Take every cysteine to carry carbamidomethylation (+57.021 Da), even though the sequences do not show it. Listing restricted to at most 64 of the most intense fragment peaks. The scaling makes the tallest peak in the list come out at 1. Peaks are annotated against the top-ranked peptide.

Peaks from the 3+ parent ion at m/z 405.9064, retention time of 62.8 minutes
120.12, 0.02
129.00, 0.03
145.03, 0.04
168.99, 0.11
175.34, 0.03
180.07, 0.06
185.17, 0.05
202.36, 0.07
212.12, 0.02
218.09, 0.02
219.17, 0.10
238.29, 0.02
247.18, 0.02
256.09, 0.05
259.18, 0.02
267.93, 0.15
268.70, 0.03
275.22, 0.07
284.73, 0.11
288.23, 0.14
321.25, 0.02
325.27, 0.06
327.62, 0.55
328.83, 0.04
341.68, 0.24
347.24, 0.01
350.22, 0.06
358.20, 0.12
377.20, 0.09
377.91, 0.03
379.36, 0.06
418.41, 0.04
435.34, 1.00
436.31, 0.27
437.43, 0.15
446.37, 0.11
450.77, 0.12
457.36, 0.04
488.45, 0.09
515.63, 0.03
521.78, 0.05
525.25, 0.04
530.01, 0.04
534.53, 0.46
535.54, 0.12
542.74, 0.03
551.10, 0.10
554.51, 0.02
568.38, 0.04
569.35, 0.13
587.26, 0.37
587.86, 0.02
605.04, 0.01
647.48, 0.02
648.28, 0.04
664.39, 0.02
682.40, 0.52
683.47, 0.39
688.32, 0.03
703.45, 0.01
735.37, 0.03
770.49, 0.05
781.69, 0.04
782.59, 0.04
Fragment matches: 288.23 is y2 +IR, 435.34 is y3 +F, 534.53 is y4 +V, 267.93 is y4 2+, 647.48 is y5 +L, 446.37 is y7 2+ +PF, 168.99 is b2 +AN[Ammonia-loss], 325.27 is b3 +R, 569.35 is b5 +PF, 682.40 is b6 +L, 341.68 is b6 2+, 664.39 is b6-H2O, 120.12 is immonium F, 436.31 is y3 M+1, 535.54 is y4 M+1
Leading candidate: AN[Ammonia-loss]RPFLVFIR, likely, 70%; alternatively other, long shot, 30%

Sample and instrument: Derived from Homo sapiens. Plasma proteomics of human participants challenged with wild-type toxigenic or toxin-negative Salmonella Typhi, compared with uninfected baseline samples. The study asks which host proteins are released in response to typhoid toxin during bacteraemia. Conditions of this sample: material: blood plasma, immunodepleted of 14 abundant proteins. The protein sample was treated with trypsin for digestion. Instrument = LTQ Orbitrap Elite; fragmentation = CID. Low-resolution MS/MS; allow 0.5 m/z on fragment masses.